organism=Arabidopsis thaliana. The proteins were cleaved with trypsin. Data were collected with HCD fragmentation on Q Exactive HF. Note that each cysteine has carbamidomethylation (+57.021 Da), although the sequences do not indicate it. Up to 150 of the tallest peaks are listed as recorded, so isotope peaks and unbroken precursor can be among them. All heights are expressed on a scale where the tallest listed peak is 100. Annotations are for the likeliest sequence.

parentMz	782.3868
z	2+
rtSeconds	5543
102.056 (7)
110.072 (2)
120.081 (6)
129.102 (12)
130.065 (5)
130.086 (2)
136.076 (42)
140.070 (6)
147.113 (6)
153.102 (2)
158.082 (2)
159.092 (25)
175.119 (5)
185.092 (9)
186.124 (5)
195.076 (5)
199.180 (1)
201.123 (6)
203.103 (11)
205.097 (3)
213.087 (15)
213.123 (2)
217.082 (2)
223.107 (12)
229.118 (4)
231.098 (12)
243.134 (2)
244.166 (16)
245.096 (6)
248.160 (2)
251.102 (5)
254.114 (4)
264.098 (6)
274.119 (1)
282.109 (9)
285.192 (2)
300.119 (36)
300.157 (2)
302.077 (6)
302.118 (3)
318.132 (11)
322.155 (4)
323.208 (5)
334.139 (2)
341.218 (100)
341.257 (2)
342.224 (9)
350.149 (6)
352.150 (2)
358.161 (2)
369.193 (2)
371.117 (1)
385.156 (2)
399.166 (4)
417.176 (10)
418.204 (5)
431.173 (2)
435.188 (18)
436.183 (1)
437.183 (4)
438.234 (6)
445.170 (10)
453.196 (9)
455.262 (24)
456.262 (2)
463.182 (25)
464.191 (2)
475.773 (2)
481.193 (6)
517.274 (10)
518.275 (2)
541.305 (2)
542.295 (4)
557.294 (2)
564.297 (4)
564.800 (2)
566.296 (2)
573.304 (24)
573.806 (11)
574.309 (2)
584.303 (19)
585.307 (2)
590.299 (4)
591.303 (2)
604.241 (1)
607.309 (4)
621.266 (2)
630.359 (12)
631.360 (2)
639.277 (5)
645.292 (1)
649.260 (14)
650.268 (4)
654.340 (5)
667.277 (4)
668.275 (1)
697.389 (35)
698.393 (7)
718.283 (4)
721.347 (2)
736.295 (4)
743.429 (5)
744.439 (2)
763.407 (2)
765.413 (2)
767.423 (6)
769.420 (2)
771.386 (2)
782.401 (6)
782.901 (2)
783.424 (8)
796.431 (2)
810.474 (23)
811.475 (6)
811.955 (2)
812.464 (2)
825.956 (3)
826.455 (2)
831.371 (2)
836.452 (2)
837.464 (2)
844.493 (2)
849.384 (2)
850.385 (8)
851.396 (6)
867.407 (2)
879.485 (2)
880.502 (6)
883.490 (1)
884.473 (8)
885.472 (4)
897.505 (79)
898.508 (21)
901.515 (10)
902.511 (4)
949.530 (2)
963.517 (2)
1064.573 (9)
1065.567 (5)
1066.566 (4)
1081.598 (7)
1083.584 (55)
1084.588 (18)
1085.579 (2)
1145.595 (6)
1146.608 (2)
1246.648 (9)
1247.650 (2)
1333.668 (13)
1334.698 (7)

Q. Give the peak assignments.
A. y1 +K = 147.113 | y2 +P = 244.166 | y3 +P = 341.218 | y4 +N = 455.262 | y5 +E = 584.303 | y6 +L = 697.389 | y7 +L = 810.474 | y8 +S = 897.505 | y9 +W = 1083.584 | y9^2 = 542.295 | y10 +Y = 1246.648 | y11 +S = 1333.668 | b2 +ET = 231.098 | b3 +S = 318.132 | b4 +Y = 481.193 | b5 +W = 667.277 | y1-H2O = 129.102 | y1-NH3 = 130.086 | y3-H2O = 323.208 | y4-NH3 = 438.234 | y5-H2O = 566.296 | b2-H2O = 213.087 | b3-H2O = 300.119 | b4-H2O = 463.182 | b5-H2O = 649.260 | b6-H2O = 736.295 | b7-H2O = 849.384 | a1 = 102.056 | a2 = 203.103 | a4 = 453.196 | a5 = 639.277 | internal SL = 201.123 | internal SY-CO = 223.107 | internal LE = 243.134 | internal SY = 251.102 | internal WS = 274.119 | internal YW-CO = 322.155 | internal TSY-H2O = 334.139 | internal YW = 350.149 | internal TSY = 352.150 | internal SYW = 437.183 | imm(Y) = 136.076 | imm(W) = 159.092 | y3+i = 342.224 | y4+i = 456.262 | y5+i = 585.307 | b5-H2O+i = 650.268 | b5+i = 668.275 | y6+i = 698.393 | y7+i = 811.475 | y8+i = 898.508 | y9+i = 1084.588 | y10+i = 1247.650

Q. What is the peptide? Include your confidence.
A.
* ETSYWSLLENPPK	99%
Likely also present: RAQAYMELSDLDLAEFDVKK, charge 3, m/z 781.39; its peaks: b6 = 721.347 | y6 = 765.413 | y7 = 836.452 | b7 = 850.385 | y8 = 949.530